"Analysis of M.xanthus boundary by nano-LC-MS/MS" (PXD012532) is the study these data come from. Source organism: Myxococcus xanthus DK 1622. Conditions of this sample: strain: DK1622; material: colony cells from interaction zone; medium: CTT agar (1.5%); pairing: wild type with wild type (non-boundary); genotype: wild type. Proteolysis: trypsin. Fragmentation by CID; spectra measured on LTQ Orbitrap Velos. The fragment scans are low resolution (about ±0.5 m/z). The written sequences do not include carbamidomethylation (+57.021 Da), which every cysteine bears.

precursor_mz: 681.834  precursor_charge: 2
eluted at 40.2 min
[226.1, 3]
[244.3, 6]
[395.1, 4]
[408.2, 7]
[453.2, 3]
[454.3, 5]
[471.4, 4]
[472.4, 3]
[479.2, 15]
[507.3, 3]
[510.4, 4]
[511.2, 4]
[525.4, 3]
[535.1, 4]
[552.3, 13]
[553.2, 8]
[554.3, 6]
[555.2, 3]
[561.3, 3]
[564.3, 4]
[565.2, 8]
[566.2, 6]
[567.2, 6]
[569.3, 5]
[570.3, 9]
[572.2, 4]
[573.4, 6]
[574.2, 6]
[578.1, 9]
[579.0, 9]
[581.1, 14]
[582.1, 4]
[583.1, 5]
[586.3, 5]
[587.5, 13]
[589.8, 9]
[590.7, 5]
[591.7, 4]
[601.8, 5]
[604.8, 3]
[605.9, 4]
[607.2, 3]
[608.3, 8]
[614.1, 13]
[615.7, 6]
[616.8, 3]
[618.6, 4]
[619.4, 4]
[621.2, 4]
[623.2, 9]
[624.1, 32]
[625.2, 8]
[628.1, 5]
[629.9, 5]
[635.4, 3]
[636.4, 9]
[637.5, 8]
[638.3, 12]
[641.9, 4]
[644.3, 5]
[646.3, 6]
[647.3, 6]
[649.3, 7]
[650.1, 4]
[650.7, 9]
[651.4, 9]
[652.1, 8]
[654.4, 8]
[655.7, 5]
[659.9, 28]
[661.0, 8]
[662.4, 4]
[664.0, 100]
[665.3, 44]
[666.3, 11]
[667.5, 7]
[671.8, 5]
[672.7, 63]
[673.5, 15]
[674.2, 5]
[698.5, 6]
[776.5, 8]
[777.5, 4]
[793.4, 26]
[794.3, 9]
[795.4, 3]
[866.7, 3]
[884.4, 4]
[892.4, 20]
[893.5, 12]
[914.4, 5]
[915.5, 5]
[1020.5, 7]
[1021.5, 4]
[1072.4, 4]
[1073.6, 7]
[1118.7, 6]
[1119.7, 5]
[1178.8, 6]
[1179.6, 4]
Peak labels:
ion	m/z
y3	408.2
b5-H2O	453.2
b5-NH3	454.3
b5	471.4
y4	479.2
b6-H2O	552.3
b6	570.3
y11++	589.8
y5	608.3
y6-H2O	647.3
y6	665.3
y6 isotope	666.3
precursor-H2O++	672.7
b7	698.5
y7	793.4
y7 isotope	794.3
b9	884.4
y8	892.4
y8 isotope	893.5
y9	1020.5
y9 isotope	1021.5
Matches:
  ALGTQVQGEACTK | 99%
Molecular formula: C55H95N17O21S; Monoisotopic mass: 1361.6609 Da; Matched intensity: 32%; Bonds covered: 8 of 12; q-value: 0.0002; Taxon: Myxococcus xanthus; Measured neutral mass: 1361.653 Da